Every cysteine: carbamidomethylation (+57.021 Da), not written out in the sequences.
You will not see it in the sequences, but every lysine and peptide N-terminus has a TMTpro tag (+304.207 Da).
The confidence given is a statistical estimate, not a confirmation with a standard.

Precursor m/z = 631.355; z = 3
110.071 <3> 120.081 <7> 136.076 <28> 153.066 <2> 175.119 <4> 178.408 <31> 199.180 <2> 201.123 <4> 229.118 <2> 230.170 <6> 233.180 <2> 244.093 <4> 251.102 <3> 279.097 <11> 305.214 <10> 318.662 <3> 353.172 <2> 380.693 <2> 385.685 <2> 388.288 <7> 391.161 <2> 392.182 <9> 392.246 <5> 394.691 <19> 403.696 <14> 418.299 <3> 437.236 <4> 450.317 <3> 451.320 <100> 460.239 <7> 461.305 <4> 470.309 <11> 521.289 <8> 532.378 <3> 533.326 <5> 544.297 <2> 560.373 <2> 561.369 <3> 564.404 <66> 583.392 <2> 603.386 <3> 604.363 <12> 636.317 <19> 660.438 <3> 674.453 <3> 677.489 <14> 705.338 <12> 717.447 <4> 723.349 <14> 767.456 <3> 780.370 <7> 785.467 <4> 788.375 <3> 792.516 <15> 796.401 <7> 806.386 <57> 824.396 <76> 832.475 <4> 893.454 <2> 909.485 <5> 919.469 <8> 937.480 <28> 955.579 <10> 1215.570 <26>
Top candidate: SEDSTIYDLLK (99%)
Mods: only the fixed ones; Molecular formula: C72[13C]14H140N14[15N]4O28; Intensity explained: 72%; Cleavages seen: 10 of 10; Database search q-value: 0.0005; Stretches of unproven order: none
What each peak is:
m/z 136.076: immonium Y
m/z 201.123: internal-DL-CO
m/z 229.118: internal-DL
m/z 251.102: internal-YD-CO
m/z 279.097: internal-YD
m/z 305.214: whole tag
m/z 392.182: internal-IYD
m/z 392.246: b(1)
m/z 451.320: y(1)
m/z 521.289: b(2)
m/z 564.404: y(2)
m/z 636.317: b(3)
m/z 677.489: y(3)
m/z 705.338: b(4)-H2O
m/z 723.349: b(4)
m/z 792.516: y(4)
m/z 796.401: a(5)
m/z 806.386: b(5)-H2O
m/z 824.396: b(5)
m/z 909.485: a(6)
m/z 919.469: b(6)-H2O
m/z 937.480: b(6)
m/z 955.579: y(5)
m/z 1215.570: b(8)

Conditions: Biological source: Homo sapiens. Sample conditions: strain: HCT116; material: cell lysate; extract: soluble fraction after 48-58 °C heat gradient; multiplexed treatments: water control, O-acetyl-ADP-ribose, ADP-ribose, nicotinamide, NAD, AMP (1 mM each). The peptides come from proteins digested with trypsin. MS instrument: Orbitrap Fusion Lumos | fragmentation: HCD.